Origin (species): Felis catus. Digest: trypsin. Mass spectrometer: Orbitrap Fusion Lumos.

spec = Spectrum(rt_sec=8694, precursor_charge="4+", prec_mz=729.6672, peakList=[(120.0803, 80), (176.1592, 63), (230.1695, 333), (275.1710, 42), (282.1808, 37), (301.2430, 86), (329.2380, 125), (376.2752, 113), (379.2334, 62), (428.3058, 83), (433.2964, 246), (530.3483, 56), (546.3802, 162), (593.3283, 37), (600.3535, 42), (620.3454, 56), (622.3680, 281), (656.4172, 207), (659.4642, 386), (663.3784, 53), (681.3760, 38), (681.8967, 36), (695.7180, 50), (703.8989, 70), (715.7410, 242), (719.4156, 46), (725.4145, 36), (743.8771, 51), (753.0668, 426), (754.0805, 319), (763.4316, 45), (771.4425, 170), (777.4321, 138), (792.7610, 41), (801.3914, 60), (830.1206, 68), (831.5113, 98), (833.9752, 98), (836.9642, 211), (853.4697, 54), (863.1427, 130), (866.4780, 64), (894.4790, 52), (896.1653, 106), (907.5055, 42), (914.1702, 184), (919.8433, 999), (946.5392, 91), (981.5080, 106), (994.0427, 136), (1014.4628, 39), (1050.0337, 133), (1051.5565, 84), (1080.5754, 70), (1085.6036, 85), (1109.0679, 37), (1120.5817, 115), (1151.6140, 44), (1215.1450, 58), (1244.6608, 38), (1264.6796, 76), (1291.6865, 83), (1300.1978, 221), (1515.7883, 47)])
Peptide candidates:
1. [TMT6plex]-VVLDDK[TMT6plex]DYFLFRDGDILGK[TMT6plex], probability 99%
Formula: C127[13C]12H218N27[15N]3O37
Error: -0.5 ppm
Cleavages seen: 16 of 18
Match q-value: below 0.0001
Neutral mass: 2914.640 Da
Order not fixed by the main ion series: L3-D4, G14-D15
Fragment annotation: 120.0803 = imm. F | 230.1695 = intact tag | 301.2430 = a1 | 329.2380 = b1 | 376.2752 = y1 | 379.2334 = y5-17^2 | 428.3058 = b2 | 433.2964 = y2 | 546.3802 = y3 | 622.3680 = b7^2 | 656.4172 = b4 | 659.4642 = y4 | 681.8967 = y10^2 | 695.7180 = b13^3 | 703.8989 = b8^2 | 715.7410 = y14^3 | 725.4145 = precursor-17^4 | 753.0668 = b15^3 | 754.0805 = y15^3 | 771.4425 = b5 | 777.4321 = b9^2 | 830.1206 = y17^3 | 831.5113 = y6 | 833.9752 = b10^2 | 836.9642 = y12^2 | 863.1427 = y18^3 | 894.4790 = y13^2 | 907.5055 = b11^2 | 946.5392 = y7 | 1085.6036 = y8-17 | 1120.5817 = b15-17^2